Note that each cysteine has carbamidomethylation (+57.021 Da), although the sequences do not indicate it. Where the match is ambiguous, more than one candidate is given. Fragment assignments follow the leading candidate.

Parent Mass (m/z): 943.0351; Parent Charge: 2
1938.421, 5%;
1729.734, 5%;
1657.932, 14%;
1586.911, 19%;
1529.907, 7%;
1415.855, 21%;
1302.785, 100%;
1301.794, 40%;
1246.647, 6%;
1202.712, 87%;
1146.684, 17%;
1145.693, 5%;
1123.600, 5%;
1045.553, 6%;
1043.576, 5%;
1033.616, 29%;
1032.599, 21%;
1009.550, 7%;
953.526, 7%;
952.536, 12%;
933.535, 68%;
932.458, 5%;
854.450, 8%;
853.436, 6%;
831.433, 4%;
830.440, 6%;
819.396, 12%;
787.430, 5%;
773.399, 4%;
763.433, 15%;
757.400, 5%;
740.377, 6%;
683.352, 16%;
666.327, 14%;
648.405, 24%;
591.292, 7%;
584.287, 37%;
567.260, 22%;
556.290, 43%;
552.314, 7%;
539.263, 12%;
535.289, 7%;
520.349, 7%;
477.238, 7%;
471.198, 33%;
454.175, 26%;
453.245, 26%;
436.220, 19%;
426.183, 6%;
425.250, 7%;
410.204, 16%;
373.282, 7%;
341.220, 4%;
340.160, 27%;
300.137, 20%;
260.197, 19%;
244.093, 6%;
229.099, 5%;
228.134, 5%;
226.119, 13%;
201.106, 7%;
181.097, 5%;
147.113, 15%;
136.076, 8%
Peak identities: 147.113 (y1), 260.197 (y2), 373.282 (y3), 520.349 (y4), 648.405 (y5), 763.433 (y6), 933.535 (y8), 1032.599 (y9), 1145.693 (y10), 1202.712 (y11), 1301.794 (y12), 229.099 (b2), 300.137 (b3), 471.198 (b5), 584.287 (b6), 683.352 (b7), 740.377 (b8), 952.536 (b10), 1009.550 (b11), 454.175 (b5-NH3), 567.260 (b6-NH3), 666.327 (b7-NH3), 201.106 (a2), 556.290 (a6), 226.119 (int. PAG), 228.134 (int. NI), 244.093 (int. DQ), 340.160 (int. PAGN), 453.245 (int. PAGNI), 552.314 (int. PAGNIV)
Proposed sequence: MPAGNIVGLVGIDQFLLK (0.99)
Elemental formula: C87H145N21O23S
Precursor mass error: +0.7 ppm
Share of listed intensity explained: 62%
Backbone bonds with an ion: 15 of 17
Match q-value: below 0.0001
Observed mass: 1884.056 Da
Termini: one end was not made by the enzyme
Order taken from the database: M1-P2, G4-N5

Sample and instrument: Source organism: Sordaria macrospora. Proteolysis: trypsin.